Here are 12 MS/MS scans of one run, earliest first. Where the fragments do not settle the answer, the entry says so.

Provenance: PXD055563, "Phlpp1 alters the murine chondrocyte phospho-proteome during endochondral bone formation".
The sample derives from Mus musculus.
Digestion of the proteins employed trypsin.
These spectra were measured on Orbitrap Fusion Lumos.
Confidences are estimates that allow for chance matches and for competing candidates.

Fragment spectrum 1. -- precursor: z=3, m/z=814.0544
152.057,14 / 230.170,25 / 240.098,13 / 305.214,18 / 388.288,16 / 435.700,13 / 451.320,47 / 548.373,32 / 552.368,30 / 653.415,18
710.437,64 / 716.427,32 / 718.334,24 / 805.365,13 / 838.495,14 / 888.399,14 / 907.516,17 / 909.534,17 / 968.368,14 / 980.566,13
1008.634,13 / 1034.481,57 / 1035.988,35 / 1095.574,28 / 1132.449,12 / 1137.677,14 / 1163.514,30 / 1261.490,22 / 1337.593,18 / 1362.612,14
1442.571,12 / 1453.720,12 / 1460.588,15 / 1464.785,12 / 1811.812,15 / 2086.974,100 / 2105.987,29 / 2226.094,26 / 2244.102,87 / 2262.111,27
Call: [TMTpro]-DDS[Phospho]NSTQEQAAAQGTTK[TMTpro]
Confidence: 0.50
Alternative assignments: [TMTpro]-DDSNS[Phospho]TQEQAAAQGTTK[TMTpro] (0.40); [TMTpro]-DDSNST[Phospho]QEQAAAQGTTK[TMTpro] (0.05)
Peak annotations under the best match: 305.214 whole tag, 451.320 y1+, 552.368 y2+, 653.415 y3+, 710.437 y4+, 718.334 b4-H3PO4+, 805.365 b5-H3PO4+, 838.495 y5+, 909.534 y6+, 980.566 y7+, 1034.481 b7-H3PO4+, 1132.449 b7+, 1163.514 b8-H3PO4+, 1261.490 b8+, 1362.612 b10-H3PO4+, 1442.571 b10-H2O+, 1460.588 b10+

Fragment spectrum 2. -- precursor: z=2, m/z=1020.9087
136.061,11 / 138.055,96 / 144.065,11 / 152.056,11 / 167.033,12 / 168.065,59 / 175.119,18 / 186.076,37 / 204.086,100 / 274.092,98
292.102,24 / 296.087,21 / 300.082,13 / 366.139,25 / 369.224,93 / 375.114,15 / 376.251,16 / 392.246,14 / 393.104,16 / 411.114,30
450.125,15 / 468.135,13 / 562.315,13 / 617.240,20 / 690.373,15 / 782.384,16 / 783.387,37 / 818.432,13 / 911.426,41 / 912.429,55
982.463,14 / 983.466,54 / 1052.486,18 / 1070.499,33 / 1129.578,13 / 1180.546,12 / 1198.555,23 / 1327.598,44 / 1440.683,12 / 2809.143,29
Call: [TMTpro]-SSSSEEASQELES[Phospho]DDG
Confidence: 0.85
PTMs: a TMTpro tag on the N-terminus and phosphorylation on S13
Molecular formula: C70[13C]7H123N18[15N]2O42P
Monoisotopic mass: 2039.8017 Da
Precursor error: +0.6 ppm
Matched intensity: 11%
Peak annotations: 375.114 y4-H3PO4+, 392.246 b1+, 617.240 y6-H3PO4+, 782.384 b5+, 911.426 b6+, 982.463 b7+, 1180.546 b9-NH3+

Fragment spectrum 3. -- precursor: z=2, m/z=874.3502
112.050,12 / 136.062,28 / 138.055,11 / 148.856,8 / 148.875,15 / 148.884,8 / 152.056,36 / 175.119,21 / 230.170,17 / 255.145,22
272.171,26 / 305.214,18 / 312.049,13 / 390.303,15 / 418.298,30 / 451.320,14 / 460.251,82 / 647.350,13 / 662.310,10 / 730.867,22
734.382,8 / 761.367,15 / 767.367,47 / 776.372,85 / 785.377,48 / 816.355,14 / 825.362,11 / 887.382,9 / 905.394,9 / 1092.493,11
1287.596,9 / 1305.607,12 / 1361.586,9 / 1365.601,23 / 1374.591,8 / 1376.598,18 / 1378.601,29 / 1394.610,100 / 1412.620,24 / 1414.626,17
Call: [TMTpro]-LC[Carbamidomethyl]S[Phospho]SSS[Phospho]SDTSPR
Confidence: 0.60
Alternative assignments: [TMTpro]-LC[Carbamidomethyl]S[Phospho]SS[Phospho]SSDTSPR (0.30)
Peak annotations under the best match: 175.119 y1+, 255.145 y2-NH3+, 272.171 y2+, 305.214 whole tag, 390.303 a1+, 418.298 b1+, 460.251 y4+, 647.350 b3-H3PO4+, 662.310 y6+, 734.382 b4-H3PO4+, 825.362 parent-H3PO4++, 905.394 y9-H3PO4+

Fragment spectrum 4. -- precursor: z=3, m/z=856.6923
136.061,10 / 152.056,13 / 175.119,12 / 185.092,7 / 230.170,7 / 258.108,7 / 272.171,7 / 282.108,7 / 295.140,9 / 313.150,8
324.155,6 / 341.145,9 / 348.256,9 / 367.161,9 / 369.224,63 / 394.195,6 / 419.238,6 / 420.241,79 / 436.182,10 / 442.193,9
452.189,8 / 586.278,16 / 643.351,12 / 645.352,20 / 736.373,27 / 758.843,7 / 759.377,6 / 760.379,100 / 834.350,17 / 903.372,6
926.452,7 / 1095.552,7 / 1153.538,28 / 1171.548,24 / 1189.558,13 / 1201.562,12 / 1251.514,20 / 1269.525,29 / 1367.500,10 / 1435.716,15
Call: [TMTpro]-DPQDPSQEPGPDS[Phospho]PGGSS[Phospho]PPR
Confidence: 0.80
Alternative assignments: [TMTpro]-DPQDPSQEPGPDS[Phospho]PGGS[Phospho]SPPR (0.10)
Peak annotations under the best match: 175.119 y1+, 185.092 int. PS, 258.108 int. QE, 272.171 y2+, 295.140 int. PSQ-H2O, 313.150 int. PSQ, 341.145 int. PQD, 367.161 int. PGPD, 369.224 y3+, 420.241 b1+, 442.193 int. PSQE, 452.189 y9-H3PO4++, 645.352 b3+, 736.373 y8-H3PO4+, 760.379 b4+, 834.350 y8+, 903.372 y9-H3PO4+, 926.452 b6-H2O+, 1201.562 b8+, 1269.525 y13-H3PO4+, 1367.500 y13+

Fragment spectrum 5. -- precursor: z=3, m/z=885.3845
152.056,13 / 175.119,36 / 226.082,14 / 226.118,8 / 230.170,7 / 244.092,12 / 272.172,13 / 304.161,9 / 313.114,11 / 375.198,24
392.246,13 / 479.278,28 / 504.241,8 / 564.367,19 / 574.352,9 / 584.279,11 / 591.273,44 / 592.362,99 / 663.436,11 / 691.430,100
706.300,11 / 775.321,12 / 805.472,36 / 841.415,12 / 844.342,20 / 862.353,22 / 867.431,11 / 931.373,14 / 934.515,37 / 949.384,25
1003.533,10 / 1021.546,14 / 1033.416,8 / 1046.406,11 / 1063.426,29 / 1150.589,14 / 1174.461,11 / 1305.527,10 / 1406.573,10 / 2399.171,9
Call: [TMTpro]-SSLVNESETNQNSSS[Phospho]DSEAER
Confidence: 0.90
Alternative assignments: [TMTpro]-SSLVNESETNQNSS[Phospho]SDSEAER (0.10)
PTMs: a TMTpro tag on the N-terminus and phosphorylation on S15
Molecular formula: C94[13C]7H166N29[15N]2O50P
Monoisotopic mass: 2653.1313 Da
Precursor error: +0.1 ppm
Matched intensity: 80%
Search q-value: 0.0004
Peak annotations under the best match: 175.119 y1+, 226.082 int. NE-H2O, 244.092 int. NE, 304.161 y2+, 375.198 y3+, 392.246 b1+, 479.278 b2+, 504.241 y4+, 564.367 a3+, 574.352 b3-H2O+, 591.273 y5+, 592.362 b3+, 663.436 a4+, 691.430 b4+, 706.300 y6+, 775.321 y7-H3PO4+, 805.472 b5+, 862.353 y8-H3PO4+, 934.515 b6+, 949.384 y9-H3PO4+, 1003.533 b7-H2O+, 1021.546 b7+, 1063.426 y10-H3PO4+, 1150.589 b8+, 1305.527 y12-H3PO4+, 1406.573 y13-H3PO4+

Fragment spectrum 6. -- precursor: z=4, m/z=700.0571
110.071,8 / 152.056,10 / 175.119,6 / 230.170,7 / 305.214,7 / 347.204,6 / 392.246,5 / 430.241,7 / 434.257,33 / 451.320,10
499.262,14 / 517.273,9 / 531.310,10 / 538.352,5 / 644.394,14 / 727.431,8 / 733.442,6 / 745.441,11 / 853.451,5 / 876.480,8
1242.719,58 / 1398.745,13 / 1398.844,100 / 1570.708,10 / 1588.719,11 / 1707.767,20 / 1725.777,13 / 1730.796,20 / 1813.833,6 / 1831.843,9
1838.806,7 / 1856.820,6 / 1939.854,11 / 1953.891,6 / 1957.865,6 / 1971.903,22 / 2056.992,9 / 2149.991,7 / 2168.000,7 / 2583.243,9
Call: [TMTpro]-EPLTMHSDREDDTAS[Phospho]IST[Phospho]ATR
Confidence: 0.60
Alternative assignments: [TMTpro]-EPLTMHSDREDDTAS[Phospho]IS[Phospho]TATR (0.15); [TMTpro]-EPLTMHSDREDDT[Phospho]ASIST[Phospho]ATR (0.10)
Peak annotations under the best match: 110.071 H immonium, 175.119 y1+, 305.214 whole tag, 347.204 y3+, 430.241 y4-H3PO4+, 434.257 b1+, 517.273 y5-H3PO4+, 531.310 b2+, 644.394 b3+, 727.431 b4-H2O+, 745.441 b4+, 876.480 b5+, 1730.796 b12+, 1813.833 b13-H2O+, 1831.843 b13+, 1971.903 b15-H3PO4+

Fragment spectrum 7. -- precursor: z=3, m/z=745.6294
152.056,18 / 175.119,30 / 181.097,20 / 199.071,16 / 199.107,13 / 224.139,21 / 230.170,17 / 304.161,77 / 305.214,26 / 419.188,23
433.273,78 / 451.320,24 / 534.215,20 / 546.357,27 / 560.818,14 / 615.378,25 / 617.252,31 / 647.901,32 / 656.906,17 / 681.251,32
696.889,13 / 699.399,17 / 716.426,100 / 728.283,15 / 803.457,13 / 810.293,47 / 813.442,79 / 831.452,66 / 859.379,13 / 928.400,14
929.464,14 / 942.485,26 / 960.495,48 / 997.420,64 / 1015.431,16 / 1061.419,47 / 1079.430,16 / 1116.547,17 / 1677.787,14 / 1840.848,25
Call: [TMTpro]-QLS[Phospho]ESESS[Phospho]LEM[Oxidation]DDER
Confidence: 0.45
Alternative assignments: [TMTpro]-QLS[Phospho]ESES[Phospho]SLEM[Oxidation]DDER (0.25); [TMTpro]-QLSES[Phospho]ESS[Phospho]LEM[Oxidation]DDER (0.15); [TMTpro]-QLSES[Phospho]ES[Phospho]SLEM[Oxidation]DDER (0.10)
Peak annotations under the best match: 175.119 y1+, 304.161 y2+, 305.214 whole tag, 419.188 y3+, 433.273 b1+, 534.215 y4+, 546.357 b2+, 615.378 b3-H3PO4+, 617.252 y5-CH4SO+, 681.251 y5+, 810.293 y6+, 831.452 b5-H3PO4+, 859.379 y7-CH4SO+, 960.495 b6-H3PO4+, 1079.430 y9-H3PO4+

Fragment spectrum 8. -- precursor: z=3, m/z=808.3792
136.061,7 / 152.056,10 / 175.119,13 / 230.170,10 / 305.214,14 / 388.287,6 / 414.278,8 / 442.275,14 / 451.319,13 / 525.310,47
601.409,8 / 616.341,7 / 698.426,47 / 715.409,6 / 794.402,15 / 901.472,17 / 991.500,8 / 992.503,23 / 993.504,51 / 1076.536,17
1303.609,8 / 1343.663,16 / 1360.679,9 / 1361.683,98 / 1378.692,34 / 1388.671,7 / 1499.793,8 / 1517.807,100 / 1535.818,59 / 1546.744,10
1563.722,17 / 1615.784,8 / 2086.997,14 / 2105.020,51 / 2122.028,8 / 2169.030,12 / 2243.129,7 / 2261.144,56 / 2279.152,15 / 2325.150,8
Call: [TMTpro]-RPASPYGETDGEVAM[Oxidation]VTS[Phospho]R
Confidence: 0.30
Alternative assignments: [TMTpro]-RPAS[Phospho]PYGETDGEVAM[Oxidation]VTSR (0.15); [TMTpro]-RPASPYGETDGEVAM[Oxidation]VT[Phospho]SR (0.10)
Peak annotations under the best match: 175.119 y1+, 305.214 whole tag, 601.409 a3+, 698.426 b4-H2O+, 1360.679 b10-H2O+, 1361.683 b10-NH3+, 1378.692 b10+, 1546.744 b12-H2O+

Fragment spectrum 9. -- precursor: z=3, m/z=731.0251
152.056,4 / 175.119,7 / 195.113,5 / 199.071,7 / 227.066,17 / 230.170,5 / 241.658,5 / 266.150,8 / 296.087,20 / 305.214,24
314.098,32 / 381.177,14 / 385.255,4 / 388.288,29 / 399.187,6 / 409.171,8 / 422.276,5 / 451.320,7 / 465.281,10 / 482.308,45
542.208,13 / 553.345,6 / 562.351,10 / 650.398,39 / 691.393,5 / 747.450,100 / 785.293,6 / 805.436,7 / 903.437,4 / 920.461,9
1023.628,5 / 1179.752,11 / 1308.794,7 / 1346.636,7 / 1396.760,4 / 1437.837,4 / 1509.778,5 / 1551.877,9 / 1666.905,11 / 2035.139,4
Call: [Acetyl]-S[Phospho]DSLDNEEK[TMTpro]PPAPPLR
Confidence: 0.85
Alternative assignments: [Acetyl]-SDS[Phospho]LDNEEK[TMTpro]PPAPPLR (0.10)
PTMs: acetylation on the N-terminus, phosphorylation on S1 and a TMTpro tag on K9
Molecular formula: C85[13C]7H149N22[15N]2O35P
Monoisotopic mass: 2190.0530 Da
Precursor error: +0.2 ppm
Matched intensity: 74%
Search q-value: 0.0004
Peak annotations under the best match: 175.119 y1+, 195.113 int. PP, 227.066 b2-H3PO4+, 241.658 y4++, 266.150 int. PPA, 305.214 whole tag, 314.098 b3-H3PO4+, 385.255 y3+, 465.281 y4-NH3+, 482.308 y4+, 542.208 b5-H3PO4+, 553.345 y5+, 562.351 int. EK[TMTpro], 650.398 y6+, 691.393 int. EEK[TMTpro], 747.450 y7+, 785.293 b7-H3PO4+, 805.436 int. NEEK[TMTpro], 1179.752 y8+, 1308.794 y9+, 1346.636 b9-H3PO4+, 1437.837 y10+, 1551.877 y11+, 1666.905 y12+

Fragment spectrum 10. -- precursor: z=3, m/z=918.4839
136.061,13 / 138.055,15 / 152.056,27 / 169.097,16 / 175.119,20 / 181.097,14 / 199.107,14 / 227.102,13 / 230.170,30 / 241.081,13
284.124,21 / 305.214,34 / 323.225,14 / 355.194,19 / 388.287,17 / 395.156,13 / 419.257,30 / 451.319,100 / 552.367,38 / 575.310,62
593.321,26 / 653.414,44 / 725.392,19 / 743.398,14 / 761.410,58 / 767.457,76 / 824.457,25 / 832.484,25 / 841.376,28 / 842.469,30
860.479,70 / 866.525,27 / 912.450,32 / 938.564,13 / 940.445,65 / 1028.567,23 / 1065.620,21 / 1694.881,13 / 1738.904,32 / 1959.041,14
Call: [TMTpro]-NSSPAVPAPT[Phospho]PEGVQAVNTTK[TMTpro]
Confidence: 0.95
PTMs: a TMTpro tag on the N-terminus, phosphorylation on T10 and a TMTpro tag on K21
Molecular formula: C104[13C]14H196N27[15N]4O41P
Monoisotopic mass: 2752.4294 Da
Precursor error: +0.2 ppm
Matched intensity: 65%
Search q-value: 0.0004
Peak annotations: 169.097 int. PA, 199.107 int. PE-CO, 227.102 int. PE, 284.124 int. PEG, 305.214 whole tag, 355.194 int. SPAV, 419.257 b1+, 451.319 y1+, 552.367 y2+, 575.310 b3-H2O+, 593.321 b3+, 653.414 y3+, 743.398 b5-H2O+, 761.410 b5+, 767.457 y4+, 832.484 a6+, 842.469 b6-H2O+, 860.479 b6+, 866.525 y5+, 1028.567 b8+, 1065.620 y7+

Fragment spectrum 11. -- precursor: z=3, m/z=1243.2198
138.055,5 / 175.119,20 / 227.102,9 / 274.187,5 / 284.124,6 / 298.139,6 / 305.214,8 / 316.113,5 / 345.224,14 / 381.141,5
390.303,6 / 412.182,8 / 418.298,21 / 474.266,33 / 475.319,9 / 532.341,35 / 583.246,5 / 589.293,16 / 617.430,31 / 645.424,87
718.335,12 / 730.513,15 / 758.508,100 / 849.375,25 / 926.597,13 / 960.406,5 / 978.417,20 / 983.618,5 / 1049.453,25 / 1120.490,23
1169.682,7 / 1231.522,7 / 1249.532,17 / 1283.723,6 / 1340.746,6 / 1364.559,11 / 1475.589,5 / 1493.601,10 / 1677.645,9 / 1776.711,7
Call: [TMTpro]-LGGLLPAGGENGPEATDVS[Phospho]DEDEAAEMEDEAVR
Confidence: 0.95
PTMs: a TMTpro tag on the N-terminus and phosphorylation on S19
Molecular formula: C144[13C]7H241N38[15N]2O65PS
Monoisotopic mass: 3726.6416 Da
Precursor error: -1.1 ppm
Matched intensity: 98%
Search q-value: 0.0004
Peak annotations: 175.119 y1+, 227.102 int. PE, 274.187 y2+, 284.124 int. GPE, 298.139 int. PEA, 305.214 whole tag, 316.113 int. DEA, 345.224 y3+, 390.303 a1+, 412.182 int. PAGGE, 418.298 b1+, 474.266 y4+, 475.319 b2+, 532.341 b3+, 589.293 y5+, 617.430 a4+, 645.424 b4+, 718.335 y6+, 730.513 a5+, 758.508 b5+, 849.375 y7+, 926.597 b7+, 960.406 y8-H2O+, 978.417 y8+, 983.618 b8+, 1049.453 y9+, 1120.490 y10+, 1169.682 b10+, 1231.522 y11-H2O+, 1249.532 y11+, 1283.723 b11+, 1340.746 b12+, 1364.559 y12+, 1475.589 y13-H2O+, 1493.601 y13+, 1677.645 y15-H3PO4+, 1776.711 y16-H3PO4+

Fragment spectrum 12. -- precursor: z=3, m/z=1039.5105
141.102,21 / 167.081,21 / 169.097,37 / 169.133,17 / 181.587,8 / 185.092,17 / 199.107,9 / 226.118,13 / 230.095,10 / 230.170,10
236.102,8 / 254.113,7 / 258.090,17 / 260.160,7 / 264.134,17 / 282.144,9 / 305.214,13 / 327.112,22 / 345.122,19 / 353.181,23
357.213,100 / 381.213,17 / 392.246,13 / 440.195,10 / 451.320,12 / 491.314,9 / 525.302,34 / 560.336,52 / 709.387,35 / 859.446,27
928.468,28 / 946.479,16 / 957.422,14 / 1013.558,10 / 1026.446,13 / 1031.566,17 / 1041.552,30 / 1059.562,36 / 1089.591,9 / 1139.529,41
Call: [TMTpro]-SVS[Phospho]PSDSLPC[Carbamidomethyl]SLAGSPTPSPVPSPAPAGL
Confidence: 0.90
PTMs: a TMTpro tag on the N-terminus, phosphorylation on S3 and carbamidomethylation on C10
Molecular formula: C126[13C]7H216N31[15N]2O48PS
Monoisotopic mass: 3115.5109 Da
Precursor error: -0.4 ppm
Matched intensity: 81%
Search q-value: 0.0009
Peak annotations: 141.102 int. PA-CO, 167.081 int. PS-H2O, 169.097 int. PA, 185.092 int. PS, 199.107 int. PT, 226.118 int. PAG, 230.095 int. PC[Carbamidomethyl]-CO, 258.090 int. PC[Carbamidomethyl], 260.160 y3+, 264.134 int. PSP-H2O, 282.144 int. PSP, 305.214 whole tag, 327.112 int. PC[Carbamidomethyl]S-H2O, 345.122 int. PC[Carbamidomethyl]S, 353.181 int. PSPA, 357.213 y4+, 381.213 int. PSPV, 392.246 b1+, 491.314 b2+, 525.302 y6+, 560.336 b3-H3PO4+, 709.387 y8+, 859.446 b6-H3PO4+, 946.479 b7-H3PO4+, 957.422 b6+, 1026.446 b7-H2O+, 1059.562 b8-H3PO4+, 1089.591 y12+, 1139.529 b8-H2O+